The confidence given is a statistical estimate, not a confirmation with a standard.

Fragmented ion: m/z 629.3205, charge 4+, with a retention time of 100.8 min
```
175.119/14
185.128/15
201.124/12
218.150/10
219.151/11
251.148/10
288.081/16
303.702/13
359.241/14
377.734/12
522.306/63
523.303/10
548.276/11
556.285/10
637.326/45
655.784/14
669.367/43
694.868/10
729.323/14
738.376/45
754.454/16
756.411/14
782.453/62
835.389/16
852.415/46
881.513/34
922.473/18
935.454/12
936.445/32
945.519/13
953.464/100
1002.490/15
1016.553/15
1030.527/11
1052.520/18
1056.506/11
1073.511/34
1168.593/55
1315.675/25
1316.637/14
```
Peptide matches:
* LGDRVQLVGDDFFVTNTDYLAR (0.99)
Mods: none | Backbone bonds with an ion: 13 of 21 | Protein: Enolase (eno, Q8DTS9) | Species: Streptococcus mutans | Measured neutral mass: 2513.253 Da
Fragment assignments: y1 (175.12), y3 (359.24), y4 (522.31), y5 (637.33), y6 (738.38), y7 (852.42), y8 (953.46), y9 (1052.52), b6 (669.37), b7 (782.45), b8 (881.51), b11 (1168.59), b12 (1315.68), y7-NH3 (835.39), y8-H2O (935.45), y8-NH3 (936.45), b5-H2O (523.30), a7 (754.45), internal LA (185.13), internal VT (201.12), internal GDD (288.08)

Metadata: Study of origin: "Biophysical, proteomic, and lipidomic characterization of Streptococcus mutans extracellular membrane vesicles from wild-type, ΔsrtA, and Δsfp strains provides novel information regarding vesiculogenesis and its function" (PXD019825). The sample comes from Streptococcus mutans serotype C. Recorded for this sample: material: cytoplasmic membrane; medium: Terleckyj defined medium; genotype: srtA deletion. The proteins had been digested by trypsin. The mass spectrometer was Q Exactive HF.